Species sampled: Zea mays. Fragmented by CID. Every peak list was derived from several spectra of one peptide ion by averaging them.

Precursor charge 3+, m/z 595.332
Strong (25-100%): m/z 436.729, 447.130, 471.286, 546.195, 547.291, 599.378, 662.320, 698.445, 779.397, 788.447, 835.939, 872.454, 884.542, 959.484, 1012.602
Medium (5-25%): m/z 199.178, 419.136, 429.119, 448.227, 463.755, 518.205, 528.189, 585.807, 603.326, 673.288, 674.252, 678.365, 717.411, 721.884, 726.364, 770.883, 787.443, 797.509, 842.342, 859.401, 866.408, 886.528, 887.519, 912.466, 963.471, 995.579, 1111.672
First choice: LIN(deam)SDEVQSVVKPINK
Match confidence: firm, 99%
Could also be: nothing close
Calculated mass: 1782.9727 Da
Share of listed intensity explained: 49%
Cleavages seen: 11 of 15
What each peak is:
* 199.178 = a2
* 447.130 = internal N(deam)SDE
* 471.286 = y4
* 599.378 = y5
* 673.288 = b6
* 678.365 = y12^2+
* 698.445 = y6
* 721.884 = y13^2+
* 770.883 = y14-NH3^2+
* 779.397 = y14^2+
* 797.509 = y7
* 835.939 = y15^2+
* 884.542 = y8
* 995.579 = y9-NH3
* 1012.602 = y9
* 1111.672 = y10